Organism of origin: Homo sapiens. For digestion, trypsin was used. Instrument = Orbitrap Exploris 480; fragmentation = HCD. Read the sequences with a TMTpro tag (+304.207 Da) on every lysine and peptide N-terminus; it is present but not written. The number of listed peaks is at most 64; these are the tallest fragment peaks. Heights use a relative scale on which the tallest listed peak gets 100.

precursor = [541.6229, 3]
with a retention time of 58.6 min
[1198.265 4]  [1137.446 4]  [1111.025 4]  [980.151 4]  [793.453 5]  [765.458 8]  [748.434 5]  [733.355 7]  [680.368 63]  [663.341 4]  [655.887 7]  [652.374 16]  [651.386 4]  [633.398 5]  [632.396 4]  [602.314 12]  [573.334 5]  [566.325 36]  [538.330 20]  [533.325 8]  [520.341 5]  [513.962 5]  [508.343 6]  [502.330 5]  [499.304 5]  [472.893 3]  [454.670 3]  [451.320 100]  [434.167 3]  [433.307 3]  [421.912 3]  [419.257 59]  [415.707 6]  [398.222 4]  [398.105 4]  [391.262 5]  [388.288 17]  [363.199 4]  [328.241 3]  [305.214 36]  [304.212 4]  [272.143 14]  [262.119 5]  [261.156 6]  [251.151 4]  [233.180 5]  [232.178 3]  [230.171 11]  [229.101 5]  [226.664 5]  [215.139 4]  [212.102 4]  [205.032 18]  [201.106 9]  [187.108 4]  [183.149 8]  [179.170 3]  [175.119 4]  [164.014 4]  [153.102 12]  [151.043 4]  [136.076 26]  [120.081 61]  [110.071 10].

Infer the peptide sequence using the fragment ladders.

Converting the precursor at m/z 541.6229 (3+) to neutral mass gives 1621.847 Da.

Reading the y ions from the C-terminus, with water plus a proton (19.018) as the start:
y1 451.320: +432.302 = K(+304.21)
y2 602.314: +150.994 = C(+47.98)
y3 733.355: +131.041 = M
End of the y ladder to MH+: 889.50 = a gap of unknown composition

From the N-terminus, the b series, with one proton (1.007) as its origin:
b1 419.257: +418.250 = N with the terminal +304.21
b2 566.325: +147.068 = F
b3 680.368: +114.043 = N
b4 793.453: +113.085 = L/I

Across the two ladders, b 793.453 to the complement of y 733.355: 97.05 = P

Match = NFNLPMC(+47.98)K, mass (calc.) = 1621.845 Da. The ladders do not distinguish L from I.

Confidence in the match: 90%
Fragment ions: imm. F 120.08, internal PM-CO 201.11, internal PM 229.10, internal FN 262.12, tag ion 305.21, a1 391.26, y4(2+) 415.71, b1 419.26, y1-H2O 433.31, y1 451.32, a2 538.33, b2 566.33, y2 602.31, a3 652.37, b3-NH3 663.34, b3 680.37, y3 733.36, a4 765.46, b4 793.45